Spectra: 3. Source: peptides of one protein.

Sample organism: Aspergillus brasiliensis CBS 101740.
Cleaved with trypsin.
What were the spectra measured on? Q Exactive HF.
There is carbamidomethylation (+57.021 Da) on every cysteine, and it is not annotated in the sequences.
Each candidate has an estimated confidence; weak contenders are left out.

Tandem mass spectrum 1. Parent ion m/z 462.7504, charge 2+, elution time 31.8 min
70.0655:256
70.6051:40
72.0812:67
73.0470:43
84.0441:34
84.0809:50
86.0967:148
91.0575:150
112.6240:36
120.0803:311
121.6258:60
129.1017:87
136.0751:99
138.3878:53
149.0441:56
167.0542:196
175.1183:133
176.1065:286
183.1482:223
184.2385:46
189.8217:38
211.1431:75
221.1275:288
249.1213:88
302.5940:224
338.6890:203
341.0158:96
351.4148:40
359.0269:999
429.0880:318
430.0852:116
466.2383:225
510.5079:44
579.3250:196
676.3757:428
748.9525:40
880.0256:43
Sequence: FTPLYQR
Assignment confidence: 95%
Assignments: 175.1183 y1 | 466.2383 y3 | 579.3250 y4 | 676.3757 y5 | 338.6890 y5^2 | 249.1213 b2 | 221.1275 a2 | 183.1482 int. PL-CO | 211.1431 int. PL | 70.0655 P immonium | 84.0441 Q-NH3 immonium | 86.0967 L/I immonium | 120.0803 F immonium | 136.0751 Y immonium

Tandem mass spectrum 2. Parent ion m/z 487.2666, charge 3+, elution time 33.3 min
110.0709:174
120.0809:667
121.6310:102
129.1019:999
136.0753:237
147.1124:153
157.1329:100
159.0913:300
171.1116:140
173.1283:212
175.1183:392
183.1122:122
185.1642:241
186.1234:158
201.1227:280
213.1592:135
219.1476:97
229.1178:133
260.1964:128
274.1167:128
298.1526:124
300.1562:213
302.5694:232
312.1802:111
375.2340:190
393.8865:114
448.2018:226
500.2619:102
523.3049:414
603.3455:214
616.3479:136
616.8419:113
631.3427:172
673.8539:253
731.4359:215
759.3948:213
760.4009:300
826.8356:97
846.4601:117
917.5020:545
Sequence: IDWKADKDLTVR
Assignment confidence: 99%
Assignments: 175.1183 y1 | 375.2340 y3 | 603.3455 y5 | 731.4359 y6 | 846.4601 y7 | 917.5020 y8 | 523.3049 y9^2 | 616.3479 y10^2 | 673.8539 y11^2 | 229.1178 b2 | 201.1227 a2 | 159.0913 W immonium

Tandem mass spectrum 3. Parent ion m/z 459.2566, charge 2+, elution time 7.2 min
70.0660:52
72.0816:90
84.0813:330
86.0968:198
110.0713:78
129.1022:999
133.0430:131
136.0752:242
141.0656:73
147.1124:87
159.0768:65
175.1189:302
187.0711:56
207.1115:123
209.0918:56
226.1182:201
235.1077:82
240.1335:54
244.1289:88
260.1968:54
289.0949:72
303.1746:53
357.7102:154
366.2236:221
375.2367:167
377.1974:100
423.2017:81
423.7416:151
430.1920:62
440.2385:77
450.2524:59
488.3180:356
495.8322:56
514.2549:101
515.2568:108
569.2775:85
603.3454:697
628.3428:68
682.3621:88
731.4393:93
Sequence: ADKDLTVR
Assignment confidence: 99%
Assignments: 175.1189 y1 | 375.2367 y3 | 488.3180 y4 | 603.3454 y5 | 731.4393 y6 | 366.2236 y6^2 | 423.7416 y7^2 | 187.0711 b2 | 430.1920 b4 | 357.7102 y6-NH3^2 | 159.0768 a2 | 450.2524 precursor-H2O^2 | 244.1289 int. DK | 72.0816 V immonium | 84.0813 K-NH3 immonium | 86.0968 L/I immonium

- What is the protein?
  Nucleosome assembly protein (ASPBRDRAFT_659363, A0A1L9UAT6).

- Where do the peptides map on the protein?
  FTPLYQR (125-131), IDWKADKDLTVR (263-274), ADKDLTVR (267-274).

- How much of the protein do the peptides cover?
  5% of the sequence (19 out of 402 residues).